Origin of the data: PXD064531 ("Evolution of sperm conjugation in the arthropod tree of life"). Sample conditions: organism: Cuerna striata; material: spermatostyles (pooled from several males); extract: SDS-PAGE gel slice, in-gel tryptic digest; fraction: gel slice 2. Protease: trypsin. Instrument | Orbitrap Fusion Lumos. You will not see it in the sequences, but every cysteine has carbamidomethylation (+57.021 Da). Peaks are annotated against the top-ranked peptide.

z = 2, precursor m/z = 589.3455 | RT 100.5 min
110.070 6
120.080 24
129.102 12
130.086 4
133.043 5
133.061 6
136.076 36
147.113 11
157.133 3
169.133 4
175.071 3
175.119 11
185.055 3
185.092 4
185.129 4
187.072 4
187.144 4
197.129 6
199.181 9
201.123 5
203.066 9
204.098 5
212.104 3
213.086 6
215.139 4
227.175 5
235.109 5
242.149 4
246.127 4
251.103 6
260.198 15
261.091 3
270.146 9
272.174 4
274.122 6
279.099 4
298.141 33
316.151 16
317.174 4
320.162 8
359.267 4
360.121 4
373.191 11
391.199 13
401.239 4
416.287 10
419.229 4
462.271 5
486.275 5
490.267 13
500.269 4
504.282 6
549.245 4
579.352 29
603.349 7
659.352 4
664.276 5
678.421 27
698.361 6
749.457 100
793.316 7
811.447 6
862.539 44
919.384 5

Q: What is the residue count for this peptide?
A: 11 residues long.

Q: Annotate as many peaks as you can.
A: y1+ +K at 147.113; y2+ +L at 260.198; y3+ +V at 359.267; y4+ +G at 416.287; y5+ +Y at 579.352; y6+ +V at 678.421; y7+ +A at 749.457; y8+ +I at 862.539; b2+ +N[+0.9840]S at 203.066; b3+ +L at 316.151; b5+ +IA at 500.269; y1-H2O+ at 129.102; y1-NH3+ at 130.086; b2-H2O+ at 185.055; b3-H2O+ at 298.141; a2+ at 175.071; int IA-CO at 157.133; int IA at 185.129; int LI-CO at 199.181; int SL at 201.123; int LI at 227.175; int VYG at 320.162; int AVYG at 391.199; int VYGV at 419.229; Imm-Y at 136.076

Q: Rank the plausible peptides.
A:
1. N[+0.9840]SLIAVYGVLK, probability 98%

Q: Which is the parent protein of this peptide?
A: Peptidase M13 N-terminal domain-containing protein (g.14296, A0A1B6FVN9, Cuerna arida), residues 526 to 536.